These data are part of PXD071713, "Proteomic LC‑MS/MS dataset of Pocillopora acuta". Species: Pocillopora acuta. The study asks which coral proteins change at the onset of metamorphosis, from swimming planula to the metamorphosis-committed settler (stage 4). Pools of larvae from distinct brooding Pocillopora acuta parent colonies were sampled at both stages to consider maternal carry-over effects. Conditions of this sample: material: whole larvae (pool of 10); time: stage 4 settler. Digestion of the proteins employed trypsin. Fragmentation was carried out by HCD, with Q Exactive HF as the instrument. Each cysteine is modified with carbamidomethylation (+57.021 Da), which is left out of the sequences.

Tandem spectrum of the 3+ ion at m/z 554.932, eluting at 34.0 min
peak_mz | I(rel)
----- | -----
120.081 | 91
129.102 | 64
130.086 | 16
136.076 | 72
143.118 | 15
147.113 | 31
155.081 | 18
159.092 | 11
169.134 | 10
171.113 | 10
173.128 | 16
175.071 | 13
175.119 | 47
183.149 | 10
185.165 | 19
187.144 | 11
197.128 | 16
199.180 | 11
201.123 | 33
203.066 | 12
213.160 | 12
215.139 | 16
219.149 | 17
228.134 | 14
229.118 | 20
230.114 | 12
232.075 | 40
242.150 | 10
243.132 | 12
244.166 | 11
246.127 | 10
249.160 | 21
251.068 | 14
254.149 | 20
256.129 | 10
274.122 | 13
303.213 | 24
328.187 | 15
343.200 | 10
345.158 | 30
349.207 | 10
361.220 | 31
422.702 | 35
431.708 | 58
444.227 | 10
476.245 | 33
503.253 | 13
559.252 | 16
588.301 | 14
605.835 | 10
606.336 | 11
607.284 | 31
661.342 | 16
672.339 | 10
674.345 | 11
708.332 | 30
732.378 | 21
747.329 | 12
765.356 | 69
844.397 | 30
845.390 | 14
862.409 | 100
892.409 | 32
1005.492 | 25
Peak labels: 175.119 is y1 | 361.220 is y3 | 476.245 is y4 | 607.284 is y5 | 708.332 is y6 | 765.356 is y7 | 862.409 is y8 | 431.708 is y8^2 | 232.075 is b2 | 345.158 is b3 | 444.227 is b4 | 559.252 is b5 | 672.339 is b6 | 230.114 is y4-NH3^2 | 844.397 is y8-H2O | 845.390 is y8-NH3 | 422.702 is y8-H2O^2 | 256.129 is int PGT | 328.187 is int LVD
Candidate: ACLVDLEPGTMDSVR (confident, 99%)
Elemental formula: C68H115N19O25S2
Calculated mass: 1661.7753 Da
Share of listed intensity explained: 41%
Bond coverage: 12 of 14
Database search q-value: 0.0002
Neutral mass: 1661.774 Da